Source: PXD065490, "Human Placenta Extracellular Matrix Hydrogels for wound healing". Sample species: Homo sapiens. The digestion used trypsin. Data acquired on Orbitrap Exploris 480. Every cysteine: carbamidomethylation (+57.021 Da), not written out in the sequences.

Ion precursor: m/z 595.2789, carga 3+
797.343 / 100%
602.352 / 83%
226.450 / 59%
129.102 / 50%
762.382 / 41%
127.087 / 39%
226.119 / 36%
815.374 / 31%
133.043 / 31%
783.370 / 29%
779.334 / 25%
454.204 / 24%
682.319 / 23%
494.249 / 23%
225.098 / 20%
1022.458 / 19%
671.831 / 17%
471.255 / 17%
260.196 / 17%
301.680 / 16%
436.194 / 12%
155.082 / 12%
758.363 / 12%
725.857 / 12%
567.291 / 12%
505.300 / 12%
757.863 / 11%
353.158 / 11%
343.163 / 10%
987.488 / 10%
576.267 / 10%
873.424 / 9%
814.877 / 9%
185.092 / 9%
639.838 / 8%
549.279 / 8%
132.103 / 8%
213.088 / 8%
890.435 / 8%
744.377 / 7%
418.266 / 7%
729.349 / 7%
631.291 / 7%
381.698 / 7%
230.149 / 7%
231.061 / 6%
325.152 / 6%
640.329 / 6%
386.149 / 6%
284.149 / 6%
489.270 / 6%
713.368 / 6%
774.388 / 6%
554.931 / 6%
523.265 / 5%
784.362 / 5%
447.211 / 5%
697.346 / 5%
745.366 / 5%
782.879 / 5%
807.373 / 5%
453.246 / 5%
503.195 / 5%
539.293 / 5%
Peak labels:
m/z 132.103: y1
m/z 260.196: y2
m/z 418.266: y4
m/z 505.300: y5
m/z 602.352: y6
m/z 301.680: y6++
m/z 762.382: y7
m/z 381.698: y7++
m/z 890.435: y8
m/z 987.488: y9
m/z 494.249: y9++
m/z 225.098: b2
m/z 353.158: b3
m/z 454.204: b4
m/z 567.291: b5
m/z 284.149: b5++
m/z 682.319: b6
m/z 797.343: b7
m/z 1022.458: b9
m/z 744.377: y7-H2O
m/z 745.366: y7-NH3
m/z 873.424: y8-NH3
m/z 814.877: y15-H2O++
m/z 815.374: y15-NH3++
m/z 436.194: b4-H2O
m/z 549.279: b5-H2O
m/z 779.334: b7-H2O
m/z 539.293: a5
m/z 185.092: internal PS
m/z 213.088: internal DP
m/z 226.119: internal PQ
m/z 230.149: internal TK
m/z 231.061: internal DD
m/z 343.163: internal PSGT
m/z 386.149: internal PQC
m/z 471.255: internal PSGTK
m/z 133.043: Imm-C(cam)
Call: HSQTIDDPQCPSGTKI
Confidence: 0.99
Competing matches: none found
Mods: only the fixed ones | Chemical formula: C73H118N22O28S | Calculated mass: 1782.8207 Da | Mass error: -3.2 ppm | Matched intensity: 66% | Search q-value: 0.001 | From protein: Collagen alpha-1(IV) chain (COL4A1, P02462) | Protein positions: 1451-1466 | Protein's organism: Homo sapiens | Peptide ends: one end was not made by the enzyme